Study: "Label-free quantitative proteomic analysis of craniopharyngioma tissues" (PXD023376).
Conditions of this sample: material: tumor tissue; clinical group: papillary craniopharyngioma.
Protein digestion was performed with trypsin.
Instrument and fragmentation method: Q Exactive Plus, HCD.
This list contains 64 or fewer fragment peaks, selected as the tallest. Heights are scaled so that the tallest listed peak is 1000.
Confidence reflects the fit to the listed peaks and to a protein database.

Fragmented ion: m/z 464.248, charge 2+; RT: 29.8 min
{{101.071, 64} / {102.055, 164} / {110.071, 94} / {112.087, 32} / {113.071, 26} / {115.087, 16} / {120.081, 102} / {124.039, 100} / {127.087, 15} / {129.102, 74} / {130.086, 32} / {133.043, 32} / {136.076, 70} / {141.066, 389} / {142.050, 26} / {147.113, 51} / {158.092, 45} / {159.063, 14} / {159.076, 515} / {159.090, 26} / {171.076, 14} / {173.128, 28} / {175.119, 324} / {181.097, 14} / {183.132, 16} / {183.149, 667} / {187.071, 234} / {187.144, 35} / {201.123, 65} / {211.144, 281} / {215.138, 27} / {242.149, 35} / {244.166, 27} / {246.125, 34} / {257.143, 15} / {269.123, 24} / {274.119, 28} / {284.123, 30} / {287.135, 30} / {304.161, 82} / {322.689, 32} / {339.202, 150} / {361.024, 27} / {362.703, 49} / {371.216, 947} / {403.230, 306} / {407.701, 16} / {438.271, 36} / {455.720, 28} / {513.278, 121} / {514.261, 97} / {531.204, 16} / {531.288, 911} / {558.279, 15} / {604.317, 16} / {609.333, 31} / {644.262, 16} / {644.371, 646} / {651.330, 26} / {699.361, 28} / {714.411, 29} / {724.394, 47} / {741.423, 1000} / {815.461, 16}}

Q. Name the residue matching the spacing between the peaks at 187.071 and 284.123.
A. For a gap of 97.052, the match is proline (P), with residue mass 97.053.

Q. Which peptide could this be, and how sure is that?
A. GEPLQVER, probability 99%

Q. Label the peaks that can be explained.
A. 741.42 [y(6)], 371.22 [y(6)^2+], 531.29 [y(4)], 183.15 [int PL-28], 644.37 [y(5)], 159.08 [a(2)], 175.12 [y(1)], 403.23 [y(3)], 211.14 [int PL], 187.07 [b(2)], 102.06 [imm. E], 339.20 [int PLQ], 513.28 [y(4)-18], 514.26 [y(4)-17], 304.16 [y(2)], 101.07 [imm. Q], 362.70 [y(6)-17^2+], 724.39 [y(6)-17], 158.09 [y(1)-17], 438.27 [int PLQV], 242.15 [int LQ], 112.09 [imm. R-17], 322.69 [y(5)^2+], 284.12 [b(3)], 287.14 [y(2)-17], 257.14 [y(4)-18^2+]

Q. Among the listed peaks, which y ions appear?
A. y1, y2, y3, y4, y5 and y6.